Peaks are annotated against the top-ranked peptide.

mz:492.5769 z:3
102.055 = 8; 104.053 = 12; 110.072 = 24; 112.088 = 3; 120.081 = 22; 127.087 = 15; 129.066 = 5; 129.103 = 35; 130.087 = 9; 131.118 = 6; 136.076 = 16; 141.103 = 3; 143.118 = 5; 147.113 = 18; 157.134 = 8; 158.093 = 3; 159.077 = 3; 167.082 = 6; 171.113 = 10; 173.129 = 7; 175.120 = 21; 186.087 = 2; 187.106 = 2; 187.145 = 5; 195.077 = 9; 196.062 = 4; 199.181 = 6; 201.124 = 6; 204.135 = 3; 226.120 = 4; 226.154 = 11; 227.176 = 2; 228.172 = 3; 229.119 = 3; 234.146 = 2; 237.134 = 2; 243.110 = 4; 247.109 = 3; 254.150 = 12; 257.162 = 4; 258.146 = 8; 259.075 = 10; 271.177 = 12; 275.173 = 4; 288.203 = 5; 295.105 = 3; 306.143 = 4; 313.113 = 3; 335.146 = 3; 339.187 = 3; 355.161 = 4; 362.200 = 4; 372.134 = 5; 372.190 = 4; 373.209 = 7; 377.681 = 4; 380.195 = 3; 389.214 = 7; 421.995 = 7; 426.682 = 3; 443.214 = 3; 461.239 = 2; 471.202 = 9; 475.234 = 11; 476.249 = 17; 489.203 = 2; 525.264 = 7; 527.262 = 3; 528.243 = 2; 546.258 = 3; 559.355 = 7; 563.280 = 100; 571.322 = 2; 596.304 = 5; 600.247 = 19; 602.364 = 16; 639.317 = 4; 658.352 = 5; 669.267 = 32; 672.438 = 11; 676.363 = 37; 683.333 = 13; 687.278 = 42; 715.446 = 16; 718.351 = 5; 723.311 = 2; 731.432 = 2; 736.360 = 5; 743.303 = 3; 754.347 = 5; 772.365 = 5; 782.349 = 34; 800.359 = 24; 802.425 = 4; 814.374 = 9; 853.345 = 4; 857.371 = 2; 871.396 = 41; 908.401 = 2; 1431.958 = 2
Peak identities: imm(E) (102.06) | imm(M) (104.05) | imm(H) (110.07) | y1-H2O (129.10) | y1-NH3 (130.09) | y1 (147.11) | int. SL-CO (173.13) | int. LL-CO (199.18) | int. SL (201.12) | int. LL (227.18) | int. VE (229.12) | int. HV (237.13) | int. NQ (243.11) | y2-H2O (257.16) | y2-NH3 (258.15) | y2 (275.17) | b3 (372.13) | y3-NH3 (372.19) | y3 (389.21) | b4 (471.20) | y4 (476.25) | y5-NH3 (546.26) | y5 (563.28) | b5 (600.25) | y6-H2O (658.35) | b6-H2O (669.27) | y6 (676.36) | b6 (687.28) | b7-CH4SO (736.36) | a7 (772.37) | b7-H2O (782.35) | b7 (800.36)
Ranked matches:
* M(ox)SHVESLLSSNQK 98%
Elemental formula: C60H102N18O23S
Calculated mass: 1474.7086 Da
Share of listed intensity explained: 53%
Bonds covered: 10 of 12
Order taken from the database: M1-H3

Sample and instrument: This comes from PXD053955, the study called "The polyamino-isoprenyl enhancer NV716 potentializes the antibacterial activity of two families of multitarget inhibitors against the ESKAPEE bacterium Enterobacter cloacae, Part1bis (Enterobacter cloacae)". Species: Enterobacter cloacae. The sample: strain: ATCC 23355; material: cell lysate; extract: streptavidin enrichment of click-labelled proteins. Proteolysis was carried out with trypsin. Measurements were performed with Q Exactive Plus as the instrument. Peaks come from MaxQuant's processed lists, in which most multiply charged fragments are given as 1+.